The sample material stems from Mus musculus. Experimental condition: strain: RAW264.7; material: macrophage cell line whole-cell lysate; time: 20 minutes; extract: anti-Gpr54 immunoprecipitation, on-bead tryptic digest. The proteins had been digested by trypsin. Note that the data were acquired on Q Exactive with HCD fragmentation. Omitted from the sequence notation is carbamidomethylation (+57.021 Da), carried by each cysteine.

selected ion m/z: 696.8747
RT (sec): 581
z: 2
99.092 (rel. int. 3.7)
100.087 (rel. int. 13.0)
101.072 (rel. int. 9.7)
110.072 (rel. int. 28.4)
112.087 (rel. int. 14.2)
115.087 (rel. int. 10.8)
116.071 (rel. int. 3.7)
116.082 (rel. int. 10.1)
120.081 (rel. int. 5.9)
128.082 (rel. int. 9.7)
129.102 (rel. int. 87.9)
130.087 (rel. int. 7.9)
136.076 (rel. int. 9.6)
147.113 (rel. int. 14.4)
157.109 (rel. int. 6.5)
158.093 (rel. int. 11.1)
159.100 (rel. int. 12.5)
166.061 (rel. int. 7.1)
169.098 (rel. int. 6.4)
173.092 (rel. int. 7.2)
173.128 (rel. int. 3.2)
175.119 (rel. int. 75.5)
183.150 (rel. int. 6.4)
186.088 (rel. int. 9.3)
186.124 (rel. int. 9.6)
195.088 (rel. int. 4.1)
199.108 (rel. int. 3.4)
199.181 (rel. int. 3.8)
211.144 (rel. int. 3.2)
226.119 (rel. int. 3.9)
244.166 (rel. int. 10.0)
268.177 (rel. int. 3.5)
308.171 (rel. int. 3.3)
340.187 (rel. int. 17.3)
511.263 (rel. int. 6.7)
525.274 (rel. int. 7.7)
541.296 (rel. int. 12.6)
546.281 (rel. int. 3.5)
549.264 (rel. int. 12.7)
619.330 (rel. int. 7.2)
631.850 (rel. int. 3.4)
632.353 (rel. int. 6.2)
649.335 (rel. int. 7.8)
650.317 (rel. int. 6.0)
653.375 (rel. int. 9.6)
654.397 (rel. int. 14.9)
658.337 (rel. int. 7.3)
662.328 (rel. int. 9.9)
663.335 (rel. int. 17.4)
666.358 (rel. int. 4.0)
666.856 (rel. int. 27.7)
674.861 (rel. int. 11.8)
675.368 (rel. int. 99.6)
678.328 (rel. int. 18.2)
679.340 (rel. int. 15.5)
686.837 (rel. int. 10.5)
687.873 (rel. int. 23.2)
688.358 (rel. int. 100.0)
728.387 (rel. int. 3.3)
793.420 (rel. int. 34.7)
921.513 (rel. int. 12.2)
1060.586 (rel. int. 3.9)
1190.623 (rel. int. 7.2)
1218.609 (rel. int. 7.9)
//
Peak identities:
101.072  imm Q
112.087  imm R-NH3
136.076  imm Y
157.109  y1-H2O+
158.093  y1-NH3+
175.119  y1+
340.187  b6-H2O++
631.850  y11++
679.340  y6-NH3+
688.358  p-NH3++
793.420  y7+
921.513  y8+
1060.586  y9-NH3+
1190.623  a11+
1218.609  b11+
Candidate sequences: {"[Carbamyl]-SGQRKPATSYVR": "35%"}